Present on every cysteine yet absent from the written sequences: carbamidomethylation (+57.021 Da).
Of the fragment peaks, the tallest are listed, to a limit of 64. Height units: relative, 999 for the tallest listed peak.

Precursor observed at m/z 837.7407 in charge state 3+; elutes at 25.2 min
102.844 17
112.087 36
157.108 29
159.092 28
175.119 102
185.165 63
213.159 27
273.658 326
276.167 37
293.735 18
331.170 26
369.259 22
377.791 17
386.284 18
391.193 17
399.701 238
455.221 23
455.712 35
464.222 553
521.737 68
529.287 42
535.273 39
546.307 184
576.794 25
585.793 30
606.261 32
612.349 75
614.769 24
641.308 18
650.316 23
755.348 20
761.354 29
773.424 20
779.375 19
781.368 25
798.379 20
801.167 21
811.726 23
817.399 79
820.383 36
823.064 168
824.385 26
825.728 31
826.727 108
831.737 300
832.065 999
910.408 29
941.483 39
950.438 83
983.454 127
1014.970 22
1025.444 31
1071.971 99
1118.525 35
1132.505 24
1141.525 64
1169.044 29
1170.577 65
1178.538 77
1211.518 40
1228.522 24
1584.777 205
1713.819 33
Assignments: 175.12 = y1, 276.17 = y2, 546.31 = y4, 273.66 = y4^2+, 331.17 = y5^2+, 399.70 = y6^2+, 464.22 = y7^2+, 521.74 = y8^2+, 1228.52 = y9, 614.77 = y9^2+, 950.44 = y15^2+, 1014.97 = y16^2+, 1071.97 = y17^2+, 213.16 = b2, 369.26 = b3, 612.35 = b5, 941.48 = b8, 535.27 = b9^2+, 1170.58 = b10, 585.79 = b10^2+, 1584.78 = b13, 1713.82 = b14, 983.45 = b16^2+, 1118.53 = b18^2+, 1169.04 = b19^2+, 157.11 = y1-18, 529.29 = y4-17, 781.37 = y6-17, 391.19 = y6-17^2+, 910.41 = y7-17, 455.22 = y7-18^2+, 455.71 = y7-17^2+, 1025.44 = y8-17, 1211.52 = y9-17, 606.26 = y9-17^2+, 1141.53 = y18-17^2+, 576.79 = b10-18^2+, 185.17 = a2, 831.74 = precursor-18^3+, 832.07 = precursor-17^3+, 112.09 = imm. R-17, 159.09 = imm. W
Peptide matches:
1. VLRNETNNQTIWDEHDNRTR	99%
PTMs: none
Elemental formula: C103H163N37O37
Monoisotopic mass: 2510.2011 Da
Mass error: -0.3 ppm
Cleavages seen: 15 of 19
Source protein: Tektin-2 (TEKT2, Q9UIF3)
Residues: 44-63
Species: Homo sapiens
Precursor neutral mass: 2510.200 Da

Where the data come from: The sample analysed here came from Homo sapiens. Experimental condition: material: ejaculated spermatozoa. Proteins were digested with trypsin. The technique used to fragment the peptides was HCD.